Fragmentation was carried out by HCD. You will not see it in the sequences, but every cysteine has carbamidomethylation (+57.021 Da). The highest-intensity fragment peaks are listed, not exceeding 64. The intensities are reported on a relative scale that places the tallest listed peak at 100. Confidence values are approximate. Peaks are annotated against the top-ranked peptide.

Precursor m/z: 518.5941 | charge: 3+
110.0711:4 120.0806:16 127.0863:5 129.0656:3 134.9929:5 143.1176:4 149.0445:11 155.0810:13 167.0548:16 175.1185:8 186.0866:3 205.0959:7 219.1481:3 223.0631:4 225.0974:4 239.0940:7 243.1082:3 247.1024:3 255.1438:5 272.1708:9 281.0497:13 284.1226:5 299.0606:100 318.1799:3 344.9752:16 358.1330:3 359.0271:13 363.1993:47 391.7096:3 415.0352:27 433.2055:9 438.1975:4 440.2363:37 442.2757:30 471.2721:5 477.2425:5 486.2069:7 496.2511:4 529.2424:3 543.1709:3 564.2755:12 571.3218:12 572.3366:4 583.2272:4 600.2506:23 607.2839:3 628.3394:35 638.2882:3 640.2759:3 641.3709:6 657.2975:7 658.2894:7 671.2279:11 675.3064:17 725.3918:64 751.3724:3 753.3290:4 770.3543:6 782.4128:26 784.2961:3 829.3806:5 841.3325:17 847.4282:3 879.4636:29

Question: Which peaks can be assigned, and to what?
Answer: 725.39 -> y(7), 363.20 -> y(7)^2, 440.24 -> y(9)^2, 628.34 -> y(6), 442.28 -> y(4), 879.46 -> y(9), 782.41 -> y(8), 675.31 -> b(7), 120.08 -> imm. F, 155.08 -> internal PG, 571.32 -> y(5), 272.17 -> y(2), 433.21 -> b(4), 175.12 -> y(1), 657.30 -> b(7)-H2O, 205.10 -> b(2), 255.14 -> y(2)-NH3, 127.09 -> internal PG-CO, 829.38 -> b(9), 284.12 -> internal PGE, 438.20 -> internal PGPGE, 358.13 -> internal DGGQ, 391.71 -> y(8)^2, 186.09 -> internal GQ, 243.11 -> internal GGQ, 529.24 -> b(6)-H2O, 318.18 -> b(3)

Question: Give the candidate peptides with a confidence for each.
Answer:
1) FGLDGGQPGPGEGLPR (confidence 0.99)

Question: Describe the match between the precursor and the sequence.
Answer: The computed m/z is 518.5951; the error is therefore -1.9 ppm.

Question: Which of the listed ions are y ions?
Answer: y1, y2, y4, y5, y6, y7, y8 and y9.